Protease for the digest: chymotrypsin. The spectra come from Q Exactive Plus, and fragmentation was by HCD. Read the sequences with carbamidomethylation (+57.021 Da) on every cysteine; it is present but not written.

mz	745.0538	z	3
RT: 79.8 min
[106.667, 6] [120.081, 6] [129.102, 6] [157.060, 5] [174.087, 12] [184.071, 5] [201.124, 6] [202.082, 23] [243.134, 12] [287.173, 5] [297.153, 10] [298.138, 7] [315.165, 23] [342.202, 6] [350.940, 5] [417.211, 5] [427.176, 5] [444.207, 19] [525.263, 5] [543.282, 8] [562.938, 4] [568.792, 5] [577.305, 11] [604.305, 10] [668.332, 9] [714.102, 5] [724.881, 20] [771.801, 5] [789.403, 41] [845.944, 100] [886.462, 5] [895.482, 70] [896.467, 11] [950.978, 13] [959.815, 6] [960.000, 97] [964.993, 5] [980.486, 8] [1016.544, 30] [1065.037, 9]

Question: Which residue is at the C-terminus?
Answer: Tyrosine, written Y.

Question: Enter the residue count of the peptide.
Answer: It has 21 residues.

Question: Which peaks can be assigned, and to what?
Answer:
a2	174.087
b2-H2O	184.071
internal-SL	201.124
b2	202.082
internal-LE	243.134
a3	287.173
b3-H2O	297.153
b3-NH3	298.138
b3	315.165
internal-LEV	342.202
b4-NH3	427.176
b4	444.207
b5-H2O	525.263
y11++	568.792
y5	577.305
y12++	604.305
y14++	724.881
y15++	789.403
y16++	845.944
y17++	895.482
y18++	960.000
y19++	1016.544

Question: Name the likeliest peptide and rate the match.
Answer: NSLEVIEIQARSSAGTPARAY 99%

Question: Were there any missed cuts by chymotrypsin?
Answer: 1 missed: after L3.